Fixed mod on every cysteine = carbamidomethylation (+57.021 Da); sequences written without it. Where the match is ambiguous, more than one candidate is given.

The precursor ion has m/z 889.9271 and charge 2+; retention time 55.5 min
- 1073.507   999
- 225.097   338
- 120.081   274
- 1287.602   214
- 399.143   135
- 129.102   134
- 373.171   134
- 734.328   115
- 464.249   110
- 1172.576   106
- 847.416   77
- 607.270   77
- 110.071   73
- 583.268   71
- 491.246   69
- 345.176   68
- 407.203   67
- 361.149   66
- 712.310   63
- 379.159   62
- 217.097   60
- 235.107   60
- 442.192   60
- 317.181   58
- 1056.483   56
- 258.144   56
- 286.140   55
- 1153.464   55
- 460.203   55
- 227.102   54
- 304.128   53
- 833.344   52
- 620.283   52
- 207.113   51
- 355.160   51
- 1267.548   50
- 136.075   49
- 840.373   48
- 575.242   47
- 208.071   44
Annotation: 491.246 y(4), 620.283 y(5) +E, 734.328 y(6) +N, 847.416 y(7) +I, 1073.507 y(9) +PE, 1172.576 y(10) +V, 1287.602 y(11) +D, 235.107 b(2) +FS, 379.159 b(4) +SG, 607.270 b(6) +ID, 129.102 y(1)-H2O, 345.176 y(3)-NH3, 1056.483 y(9)-NH3, 217.097 b(2)-H2O, 304.128 b(3)-H2O, 361.149 b(4)-H2O, 207.113 a(2), 227.102 internal PE, 258.144 internal SGI, 286.140 internal GID, 373.171 internal SGID, 583.268 internal PEINE, 712.310 internal PEINEE, 120.081 immonium F
ID: FSSGIDVPEINEEQSK (very high)
Mods: none; Formula: C76H119N19O30; Calculated mass: 1777.8370 Da; Matched intensity: 70%; Bonds covered: 9 of 15; Source protein: E3 ubiquitin-protein ligase TRIM36 (TRIM36, Q9NQ86); Residues: 413-428; Protein's organism: Homo sapiens; Observed mass: 1777.840 Da; Stretches of unproven order: F1-S2, S3-G4, P8-E9, E13-K16

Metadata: The analysed material came from Homo sapiens. Conditions of this sample: material: ejaculated spermatozoa. Dissociation method: HCD.